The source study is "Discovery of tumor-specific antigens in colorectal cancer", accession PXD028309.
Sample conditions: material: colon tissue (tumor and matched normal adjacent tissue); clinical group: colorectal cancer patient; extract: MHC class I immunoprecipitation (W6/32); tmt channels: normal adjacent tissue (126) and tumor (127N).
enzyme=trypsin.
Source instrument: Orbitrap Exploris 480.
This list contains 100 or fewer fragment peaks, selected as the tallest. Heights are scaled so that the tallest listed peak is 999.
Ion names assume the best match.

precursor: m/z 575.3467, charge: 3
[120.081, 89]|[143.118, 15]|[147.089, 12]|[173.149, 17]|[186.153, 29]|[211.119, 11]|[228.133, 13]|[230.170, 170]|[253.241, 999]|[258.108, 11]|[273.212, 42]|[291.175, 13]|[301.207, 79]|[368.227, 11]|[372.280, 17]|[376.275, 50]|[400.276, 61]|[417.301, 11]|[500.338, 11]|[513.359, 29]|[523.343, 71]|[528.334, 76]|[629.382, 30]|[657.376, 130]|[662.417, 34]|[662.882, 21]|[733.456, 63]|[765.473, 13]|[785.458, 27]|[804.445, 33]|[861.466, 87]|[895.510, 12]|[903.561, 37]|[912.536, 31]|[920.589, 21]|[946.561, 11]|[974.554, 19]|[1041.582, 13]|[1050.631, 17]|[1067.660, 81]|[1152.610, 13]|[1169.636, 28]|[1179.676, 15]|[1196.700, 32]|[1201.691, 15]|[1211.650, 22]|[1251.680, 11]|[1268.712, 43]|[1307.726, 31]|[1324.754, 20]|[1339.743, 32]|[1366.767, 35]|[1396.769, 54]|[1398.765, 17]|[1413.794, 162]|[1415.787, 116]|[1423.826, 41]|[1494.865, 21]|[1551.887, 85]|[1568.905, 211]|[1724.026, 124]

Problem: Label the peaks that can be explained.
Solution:
- y1, 376.275
- y2, 523.343
- y6, 920.589
- y7, 1067.660
- y8, 1196.700
- y9, 1324.754
- y9++, 662.882
- y10, 1423.826
- b1, 301.207
- b2, 400.276
- b3, 528.334
- b4, 657.376
- b5, 804.445
- b6, 861.466
- b7, 974.554
- b9, 1201.691
- y3-NH3, 662.417
- y4-NH3, 733.456
- y6-NH3, 903.561
- y7-NH3, 1050.631
- y8-NH3, 1179.676
- y9-NH3, 1307.726
- a1, 273.212
- a2, 372.280
- a3, 500.338
- a4, 629.382
- a7, 946.561
- p, 1724.026
- immonium F, 120.081
- intact tag, 230.170

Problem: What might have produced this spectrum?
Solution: (tmt)-AVQEFGLARFK(tmt)
Reliability: 99%
Not ruled out: none